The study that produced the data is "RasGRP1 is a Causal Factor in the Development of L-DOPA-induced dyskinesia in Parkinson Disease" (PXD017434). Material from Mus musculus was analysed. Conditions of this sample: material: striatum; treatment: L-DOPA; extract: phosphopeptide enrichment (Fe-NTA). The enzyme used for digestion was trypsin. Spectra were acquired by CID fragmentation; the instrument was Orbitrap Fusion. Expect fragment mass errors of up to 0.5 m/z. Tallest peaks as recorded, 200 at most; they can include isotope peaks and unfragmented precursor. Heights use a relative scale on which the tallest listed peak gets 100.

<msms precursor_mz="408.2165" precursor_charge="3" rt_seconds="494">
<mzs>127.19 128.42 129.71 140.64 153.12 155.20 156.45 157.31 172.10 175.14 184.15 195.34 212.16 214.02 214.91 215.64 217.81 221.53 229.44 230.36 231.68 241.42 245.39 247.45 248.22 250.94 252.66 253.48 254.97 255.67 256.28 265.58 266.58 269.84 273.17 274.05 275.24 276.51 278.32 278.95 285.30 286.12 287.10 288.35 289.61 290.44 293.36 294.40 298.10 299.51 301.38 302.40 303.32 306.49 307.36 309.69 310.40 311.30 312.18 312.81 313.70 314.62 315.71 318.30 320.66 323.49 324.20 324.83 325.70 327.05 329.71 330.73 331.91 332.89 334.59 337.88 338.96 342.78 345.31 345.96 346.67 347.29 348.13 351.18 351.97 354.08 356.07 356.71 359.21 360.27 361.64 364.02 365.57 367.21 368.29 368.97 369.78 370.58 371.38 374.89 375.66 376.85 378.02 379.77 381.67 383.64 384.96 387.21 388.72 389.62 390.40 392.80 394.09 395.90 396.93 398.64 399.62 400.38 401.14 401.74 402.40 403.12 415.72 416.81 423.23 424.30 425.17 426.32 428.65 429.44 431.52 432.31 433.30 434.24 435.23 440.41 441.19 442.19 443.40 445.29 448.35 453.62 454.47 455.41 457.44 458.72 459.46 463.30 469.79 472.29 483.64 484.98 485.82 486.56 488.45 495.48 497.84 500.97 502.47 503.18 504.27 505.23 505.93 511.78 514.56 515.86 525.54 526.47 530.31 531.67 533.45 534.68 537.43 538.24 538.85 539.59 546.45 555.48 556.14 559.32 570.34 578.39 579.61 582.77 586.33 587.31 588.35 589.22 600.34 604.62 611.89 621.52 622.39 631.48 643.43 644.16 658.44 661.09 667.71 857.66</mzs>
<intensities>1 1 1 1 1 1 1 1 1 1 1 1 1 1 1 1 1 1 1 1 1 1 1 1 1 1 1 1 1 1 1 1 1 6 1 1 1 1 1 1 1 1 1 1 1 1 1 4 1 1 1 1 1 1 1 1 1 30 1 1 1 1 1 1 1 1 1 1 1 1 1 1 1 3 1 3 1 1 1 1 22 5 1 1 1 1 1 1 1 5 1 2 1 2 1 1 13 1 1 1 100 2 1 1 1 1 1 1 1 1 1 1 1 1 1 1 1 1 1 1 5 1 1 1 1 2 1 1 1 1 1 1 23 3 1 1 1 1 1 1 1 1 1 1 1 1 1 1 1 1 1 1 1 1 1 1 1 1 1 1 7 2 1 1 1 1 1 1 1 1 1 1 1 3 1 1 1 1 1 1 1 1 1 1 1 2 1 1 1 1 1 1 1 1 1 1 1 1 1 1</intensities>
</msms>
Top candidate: (+229.16)-HGNT(+79.97)AGK(+229.16) - 98%
Modifications: a TMT 6/10/11-plex tag on the N-terminus, phosphorylation on T4 and a TMT 6/10/11-plex tag on K7 | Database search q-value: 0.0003 | Taxon: Mus musculus | Order not fixed by the main ion series: H1-N3, G6-K7
Marked peaks: 433.30 y2, 504.27 y3, 538.24 b3, 269.84 b3++, 360.27 b4++, 294.40 y4-H3PO4++, 311.30 b4-H3PO4++, 346.67 b5-H3PO4++, 375.66 precursor-H3PO4+++, 402.40 precursor-H2O+++, 434.24 y2 isotope, 505.23 y3 isotope